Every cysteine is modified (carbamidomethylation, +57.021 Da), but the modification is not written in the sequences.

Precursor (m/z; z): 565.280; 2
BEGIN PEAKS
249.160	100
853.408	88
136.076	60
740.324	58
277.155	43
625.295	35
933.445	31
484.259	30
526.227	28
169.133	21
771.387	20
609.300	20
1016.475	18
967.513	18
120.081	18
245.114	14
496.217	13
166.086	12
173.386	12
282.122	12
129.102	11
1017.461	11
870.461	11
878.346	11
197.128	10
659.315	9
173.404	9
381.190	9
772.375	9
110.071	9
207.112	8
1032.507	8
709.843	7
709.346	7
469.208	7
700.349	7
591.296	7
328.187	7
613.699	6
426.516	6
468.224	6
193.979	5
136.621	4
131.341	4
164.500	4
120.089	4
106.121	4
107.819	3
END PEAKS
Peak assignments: 110.071 is imm. H, 136.076 is imm. Y, 245.114 is y2, 249.160 is a2, 277.155 is b2, 282.122 is GSH internal, 328.187 is LDV internal, 381.190 is VGSH internal, 469.208 is y4, 526.227 is y5, 625.295 is y6, 740.324 is y7, 853.408 is y8, 1016.475 is y9
Sequences that fit:
- LYLDVGSHPE: secure
PTMs: none
Calculated mass: 1128.5451 Da
Bond coverage: 7 of 9
From protein: Pup--protein ligase (pafA, A0A0D8FXC5)
Protein positions: 60-69
Observed mass: 1128.545 Da
Termini: one end was not made by the enzyme
Residues whose order the peaks leave open: S7-H8, P9-E10

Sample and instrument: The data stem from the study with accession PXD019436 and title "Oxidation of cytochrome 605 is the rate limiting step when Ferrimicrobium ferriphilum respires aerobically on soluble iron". The sample under study is from Ferrimicrobium acidiphilum DSM 19497. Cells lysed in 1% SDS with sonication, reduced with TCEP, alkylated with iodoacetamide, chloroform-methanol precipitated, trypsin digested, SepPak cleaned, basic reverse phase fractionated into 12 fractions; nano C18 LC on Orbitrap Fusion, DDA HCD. Proteins were cut into peptides with trypsin. The mass spectrometer used was Orbitrap Fusion, with HCD as the fragmentation method.